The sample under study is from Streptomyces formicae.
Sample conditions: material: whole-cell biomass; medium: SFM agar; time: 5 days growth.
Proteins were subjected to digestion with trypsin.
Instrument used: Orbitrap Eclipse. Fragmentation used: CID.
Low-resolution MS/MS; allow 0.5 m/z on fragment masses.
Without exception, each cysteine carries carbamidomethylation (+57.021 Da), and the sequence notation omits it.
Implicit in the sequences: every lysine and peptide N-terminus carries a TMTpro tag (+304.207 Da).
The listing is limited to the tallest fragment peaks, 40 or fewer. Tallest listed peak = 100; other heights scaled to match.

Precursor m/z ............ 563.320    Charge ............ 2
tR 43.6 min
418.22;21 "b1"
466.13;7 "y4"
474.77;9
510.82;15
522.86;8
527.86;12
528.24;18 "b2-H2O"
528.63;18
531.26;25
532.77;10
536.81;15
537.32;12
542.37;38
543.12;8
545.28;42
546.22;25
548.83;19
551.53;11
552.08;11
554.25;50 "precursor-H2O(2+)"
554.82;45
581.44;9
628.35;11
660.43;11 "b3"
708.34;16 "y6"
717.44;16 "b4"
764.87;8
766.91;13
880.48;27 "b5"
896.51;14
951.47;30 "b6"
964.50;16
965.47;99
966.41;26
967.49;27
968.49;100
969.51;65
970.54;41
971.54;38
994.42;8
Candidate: LQNGYAR
How sure: confident, 99%
Modifications: only the fixed ones | Calculated monoisotopic mass: 1124.6263 Da | Matched intensity: 20% | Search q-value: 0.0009 | Precursor neutral mass: 1124.625 Da | Residues whose order the peaks leave open: Q2-N3